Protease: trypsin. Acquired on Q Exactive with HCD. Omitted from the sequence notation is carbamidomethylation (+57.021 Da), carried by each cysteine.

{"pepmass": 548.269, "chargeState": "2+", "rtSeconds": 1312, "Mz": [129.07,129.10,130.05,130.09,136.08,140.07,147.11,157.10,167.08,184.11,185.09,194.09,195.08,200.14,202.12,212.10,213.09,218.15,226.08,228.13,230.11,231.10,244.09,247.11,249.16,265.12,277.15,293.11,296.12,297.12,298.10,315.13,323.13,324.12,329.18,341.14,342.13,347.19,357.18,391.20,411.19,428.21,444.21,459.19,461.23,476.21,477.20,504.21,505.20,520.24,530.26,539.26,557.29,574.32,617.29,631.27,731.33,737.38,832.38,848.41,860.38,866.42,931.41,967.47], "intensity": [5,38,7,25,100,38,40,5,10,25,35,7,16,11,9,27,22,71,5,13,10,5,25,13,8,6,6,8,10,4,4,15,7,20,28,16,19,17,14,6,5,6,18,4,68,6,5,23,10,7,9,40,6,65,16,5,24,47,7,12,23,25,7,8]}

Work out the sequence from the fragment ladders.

The precursor appears at m/z 548.269 with charge 2+; its neutral mass is 1094.523 Da.

For the y series, read from the C-terminus and start from water plus a proton (19.018):
y1 147.11: +128.09 = K
y2 218.15: +71.04 = A
y3 347.19: +129.04 = E
y4 461.23: +114.04 = N
y5 574.32: +113.09 = L/I
y6 737.38: +163.06 = Y
y7 866.42: +129.04 = E
y8 967.47: +101.05 = T
Last y -> MH+ (whole peptide): 128.06 = Q

The peptide comes out as QTEYLNEAK, calculated mass 1094.524 Da. Telling L from I takes more than these masses.

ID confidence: 99%
Peak annotations: 129.10 y1-H2O | 130.09 y1-NH3 | 136.08 imm Y | 147.11 y1 | 200.14 y2-H2O | 202.12 a2 | 212.10 b2-H2O | 213.09 b2-NH3 | 218.15 y2 | 226.08 int(NE-H2O) | 228.13 int(LN) | 230.11 b2 | 231.10 int(TE) | 244.09 int(NE) | 249.16 int(YL-CO) | 265.12 int(EY-CO) | 277.15 int(YL) | 293.11 int(EY) | 297.12 int(NEA-H2O) | 315.13 int(NEA) | 329.18 y3-H2O | 341.14 b3-H2O | 342.13 b3-NH3 | 347.19 y3 | 357.18 int(LNE) | 391.20 int(YLN) | 428.21 int(LNEA) | 444.21 y4-NH3 | 461.23 y4 | 504.21 b4-H2O | 520.24 int(EYLN) | 539.26 p-H2O(2+) | 557.29 y5-NH3 | 574.32 y5 | 617.29 b5-H2O | 731.33 b6-H2O | 737.38 y6 | 848.41 y7-H2O | 860.38 b7-H2O | 866.42 y7 | 931.41 b8-H2O | 967.47 y8